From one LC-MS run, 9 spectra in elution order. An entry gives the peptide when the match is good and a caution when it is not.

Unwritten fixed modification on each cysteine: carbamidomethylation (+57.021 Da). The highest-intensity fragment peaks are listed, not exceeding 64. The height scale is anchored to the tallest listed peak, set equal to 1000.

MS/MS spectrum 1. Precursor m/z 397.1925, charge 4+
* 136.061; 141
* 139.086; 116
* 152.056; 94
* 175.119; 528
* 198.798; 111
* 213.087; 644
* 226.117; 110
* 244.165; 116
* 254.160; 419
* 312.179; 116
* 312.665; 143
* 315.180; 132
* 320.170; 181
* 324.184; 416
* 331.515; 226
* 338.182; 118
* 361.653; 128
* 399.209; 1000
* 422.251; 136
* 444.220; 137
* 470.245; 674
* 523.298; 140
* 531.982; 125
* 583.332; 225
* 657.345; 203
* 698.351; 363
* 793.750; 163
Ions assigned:
mz,ion
175.119,y1
312.179,y2
399.209,y3
470.245,y4
583.332,y5
698.351,y6
254.160,b2
422.251,b4
523.298,b5
657.345,b13-98^2+
213.087,int. PD
Best match: PRPATS[Phospho]TPDLASHR (prob. 55%) or PRPATST[Phospho]PDLASHR (prob. 45%)
Too few site-determining ions to place the modification firmly.
Species: Homo sapiens
Measured neutral mass: 1584.741 Da

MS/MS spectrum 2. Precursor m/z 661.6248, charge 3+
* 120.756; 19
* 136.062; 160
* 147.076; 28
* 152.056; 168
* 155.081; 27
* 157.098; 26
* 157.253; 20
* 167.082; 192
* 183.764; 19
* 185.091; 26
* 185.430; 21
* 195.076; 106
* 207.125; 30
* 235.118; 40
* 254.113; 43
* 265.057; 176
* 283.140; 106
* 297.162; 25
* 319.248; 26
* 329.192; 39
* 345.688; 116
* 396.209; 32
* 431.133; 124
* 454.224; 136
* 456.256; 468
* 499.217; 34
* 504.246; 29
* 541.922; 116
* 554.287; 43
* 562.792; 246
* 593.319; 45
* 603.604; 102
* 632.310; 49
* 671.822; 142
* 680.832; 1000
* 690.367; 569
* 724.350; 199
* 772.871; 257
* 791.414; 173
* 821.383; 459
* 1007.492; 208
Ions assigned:
mz,ion
456.256,y4
593.319,y5
297.162,y5^2+
690.367,y6
345.688,y6^2+
791.414,y7
396.209,y7^2+
1007.492,y9
504.246,y9^2+
632.310,y12^2+
680.832,y13^2+
724.350,y14^2+
772.871,y15^2+
185.091,y2-18
671.822,y13-18^2+
254.113,b3-98
155.081,int. PG
207.125,int. PH-28
235.118,int. PH
265.057,int. S[Phospho]P
283.140,int. PGQ
Best match: SS[Phospho]PSPSPGQASETPHPRPS (prob. 70%) or SSPS[Phospho]PSPGQASETPHPRPS (prob. 15%) or S[Phospho]SPSPSPGQASETPHPRPS (prob. 10%)
Too few site-determining ions to place the modification firmly.
Species: Homo sapiens
Measured neutral mass: 1981.853 Da

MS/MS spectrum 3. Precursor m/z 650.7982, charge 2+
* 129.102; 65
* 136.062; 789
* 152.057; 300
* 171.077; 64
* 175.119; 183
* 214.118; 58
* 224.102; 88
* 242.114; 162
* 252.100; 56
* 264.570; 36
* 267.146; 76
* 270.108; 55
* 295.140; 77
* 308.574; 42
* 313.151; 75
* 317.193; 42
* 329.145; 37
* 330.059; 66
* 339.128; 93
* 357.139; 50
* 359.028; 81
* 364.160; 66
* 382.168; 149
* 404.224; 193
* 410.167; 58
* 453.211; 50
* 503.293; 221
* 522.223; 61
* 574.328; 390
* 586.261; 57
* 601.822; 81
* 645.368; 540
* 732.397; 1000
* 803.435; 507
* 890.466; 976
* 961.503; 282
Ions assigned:
mz,ion
175.119,y1
317.193,y3
404.224,y4
503.293,y5
574.328,y6
645.368,y7
732.397,y8
803.435,y9
890.466,y10
961.503,y11
242.114,b3-98
313.151,b4-98
Best match: AS[Phospho]TASASAAVSAAR (prob. 80%) or AST[Phospho]ASASAAVSAAR (prob. 20%)
Too few site-determining ions to place the modification firmly.
Species: Homo sapiens
Measured neutral mass: 1299.582 Da

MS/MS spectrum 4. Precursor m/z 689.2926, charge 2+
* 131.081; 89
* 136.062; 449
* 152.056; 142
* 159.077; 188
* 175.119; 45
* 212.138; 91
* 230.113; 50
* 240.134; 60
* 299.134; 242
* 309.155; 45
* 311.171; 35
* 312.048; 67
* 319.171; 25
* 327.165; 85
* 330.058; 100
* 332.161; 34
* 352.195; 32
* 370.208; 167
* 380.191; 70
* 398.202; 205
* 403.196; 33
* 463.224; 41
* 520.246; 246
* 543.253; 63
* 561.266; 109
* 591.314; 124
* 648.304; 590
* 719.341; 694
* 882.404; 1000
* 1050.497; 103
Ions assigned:
mz,ion
175.119,y1
319.171,y3
463.224,y5
520.246,y6
648.304,y8
719.341,y9
882.404,y10
159.077,b2
230.113,b3
1050.497,y12-98
299.134,b4-98
398.202,b5-98
561.266,b6-98
131.081,a2
Best match: SAAS[Phospho]VYAGAGGSGSR (prob. 99%)
Species: Homo sapiens
Measured neutral mass: 1376.571 Da
Cleavage: one end was not made by the enzyme

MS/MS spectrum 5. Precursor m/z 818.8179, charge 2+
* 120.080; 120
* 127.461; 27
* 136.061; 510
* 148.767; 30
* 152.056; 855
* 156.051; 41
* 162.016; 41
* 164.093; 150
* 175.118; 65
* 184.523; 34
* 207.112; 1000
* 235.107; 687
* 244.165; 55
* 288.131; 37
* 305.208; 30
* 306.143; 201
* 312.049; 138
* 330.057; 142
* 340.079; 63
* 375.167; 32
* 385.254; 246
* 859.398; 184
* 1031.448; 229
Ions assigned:
mz,ion
175.118,y1
385.254,y3
235.107,b2
306.143,b3
859.398,y8-98
1031.448,y10-98
288.131,b3-18
375.167,b4-18
207.112,a2
120.080,imm(F)
Best match: SFASDGDSGTCS[Phospho]PLR (prob. 50%) or SFASDGDS[Phospho]GTCSPLR (prob. 10%) or SFASDGDSGT[Phospho]CSPLR (prob. 5%) or other (prob. 35%)
Too few site-determining ions to place the modification firmly.
Measured neutral mass: 1635.621 Da

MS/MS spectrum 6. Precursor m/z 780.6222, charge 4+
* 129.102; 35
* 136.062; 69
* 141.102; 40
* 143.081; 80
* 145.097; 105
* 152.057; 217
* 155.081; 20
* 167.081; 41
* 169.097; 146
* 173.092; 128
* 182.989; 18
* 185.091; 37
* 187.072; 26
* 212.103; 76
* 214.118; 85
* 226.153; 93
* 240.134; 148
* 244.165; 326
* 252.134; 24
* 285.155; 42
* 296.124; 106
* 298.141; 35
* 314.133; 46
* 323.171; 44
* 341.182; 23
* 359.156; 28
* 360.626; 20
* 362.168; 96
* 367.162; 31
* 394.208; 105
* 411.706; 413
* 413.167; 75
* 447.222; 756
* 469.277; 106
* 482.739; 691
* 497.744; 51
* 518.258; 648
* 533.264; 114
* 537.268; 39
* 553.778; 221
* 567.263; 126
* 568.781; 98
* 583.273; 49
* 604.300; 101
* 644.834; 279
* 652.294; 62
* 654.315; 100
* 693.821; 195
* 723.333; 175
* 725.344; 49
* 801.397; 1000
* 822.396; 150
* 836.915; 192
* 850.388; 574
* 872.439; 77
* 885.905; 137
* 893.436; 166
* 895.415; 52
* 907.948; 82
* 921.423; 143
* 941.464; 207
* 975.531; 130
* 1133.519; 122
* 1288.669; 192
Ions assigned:
mz,ion
244.165,y2
469.277,y4
693.821,y12^2+
850.388,y15^2+
567.263,y15^3+
885.905,y16^2+
921.423,y17^2+
173.092,b2
341.182,b4
895.415,b10
129.102,y1-18
226.153,y2-18
975.531,y9-98
1288.669,y12-98
644.834,y12-98^2+
801.397,y15-98^2+
836.915,y16-98^2+
872.439,y17-98^2+
907.948,y18-98^2+
155.081,b2-18
252.134,b3-18
323.171,b4-18
394.208,b5-18
145.097,a2
141.102,int. AP-28
143.081,int. AA
167.081,int. PS-18
169.097,int. AP
185.091,int. PS
187.072,int. DA
214.118,int. AAA
240.134,int. APA
285.155,int. AAAA
296.124,int. PSE-18
298.141,int. PAE
314.133,int. PSE
413.167,int. PAED
537.268,int. PAAPAE
583.273,int. PAEDAV
Best match: TAPAAPAEDAVAAAAAAPSEPSEPSRPS[Phospho]PQPK (prob. 80%) or TAPAAPAEDAVAAAAAAPSEPSEPS[Phospho]RPSPQPK (prob. 10%)
Too few site-determining ions to place the modification firmly.
Species: Homo sapiens
Measured neutral mass: 3118.460 Da

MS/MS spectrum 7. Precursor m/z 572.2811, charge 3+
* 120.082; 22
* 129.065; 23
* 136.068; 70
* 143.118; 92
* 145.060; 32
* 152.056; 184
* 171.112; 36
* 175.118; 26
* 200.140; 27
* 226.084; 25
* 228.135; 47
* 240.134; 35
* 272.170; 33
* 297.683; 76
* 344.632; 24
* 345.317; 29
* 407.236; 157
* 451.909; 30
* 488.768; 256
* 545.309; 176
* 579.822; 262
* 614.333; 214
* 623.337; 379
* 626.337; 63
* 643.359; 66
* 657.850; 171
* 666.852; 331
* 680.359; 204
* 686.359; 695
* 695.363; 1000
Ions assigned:
mz,ion
175.118,y1
272.170,y2
643.359,y6
407.236,y8^2+
488.768,y9^2+
545.309,y10^2+
228.135,b3
626.337,y6-17
579.822,y11-98^2+
623.337,y12-98^2+
666.852,y13-98^2+
695.363,y14-98^2+
200.140,a3
129.065,int. GA
143.118,int. GL-28
145.060,int. GS
171.112,int. GL
Best match: GGLGSSS[Phospho]LYGLGASRPR (prob. 90%) or GGLGSS[Phospho]SLYGLGASRPR (prob. 5%)
Too few site-determining ions to place the modification firmly.
Species: Homo sapiens
Measured neutral mass: 1713.821 Da
Cleavage: one end was not made by the enzyme

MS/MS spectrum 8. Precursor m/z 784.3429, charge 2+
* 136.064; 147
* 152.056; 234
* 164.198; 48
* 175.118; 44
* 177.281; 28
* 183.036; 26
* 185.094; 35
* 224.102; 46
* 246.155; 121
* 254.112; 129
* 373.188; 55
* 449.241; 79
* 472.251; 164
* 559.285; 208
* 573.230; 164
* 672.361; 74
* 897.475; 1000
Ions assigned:
mz,ion
175.118,y1
246.155,y2
472.251,y4
559.285,y5
672.361,y6
897.475,y8
449.241,y8^2+
185.094,b2
254.112,b3-98
573.230,b6-98
Best match: SPS[Phospho]FGDPQLSPEAR (prob. 50%) or S[Phospho]PSFGDPQLSPEAR (prob. 45%)
Too few site-determining ions to place the modification firmly.
Species: Homo sapiens
Measured neutral mass: 1566.671 Da

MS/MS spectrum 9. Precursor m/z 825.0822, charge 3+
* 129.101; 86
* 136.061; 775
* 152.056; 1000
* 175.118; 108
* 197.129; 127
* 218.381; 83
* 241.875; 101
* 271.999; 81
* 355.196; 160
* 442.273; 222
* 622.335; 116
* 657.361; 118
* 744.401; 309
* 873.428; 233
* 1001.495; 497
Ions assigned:
mz,ion
175.118,y1
442.273,y4
657.361,y6
744.401,y7
873.428,y8
1001.495,y9
355.196,b4-98
Best match: SALT[Phospho]PPKPESGLTLQESNTPGLR (prob. 55%) or S[Phospho]ALTPPKPESGLTLQESNTPGLR (prob. 25%) or SALTPPKPES[Phospho]GLTLQESNTPGLR (prob. 5%) or other (prob. 15%)
Too few site-determining ions to place the modification firmly.
Species: Homo sapiens
Measured neutral mass: 2472.225 Da

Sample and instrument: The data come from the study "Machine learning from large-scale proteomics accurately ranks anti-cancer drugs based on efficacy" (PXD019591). Organism(s): Homo sapiens. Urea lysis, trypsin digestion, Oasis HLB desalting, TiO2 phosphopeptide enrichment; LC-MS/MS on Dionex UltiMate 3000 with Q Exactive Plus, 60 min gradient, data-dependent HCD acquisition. Conditions of this sample: material: cancer cell line. The proteins underwent trypsin digestion. The mass spectrometer was Q Exactive Plus.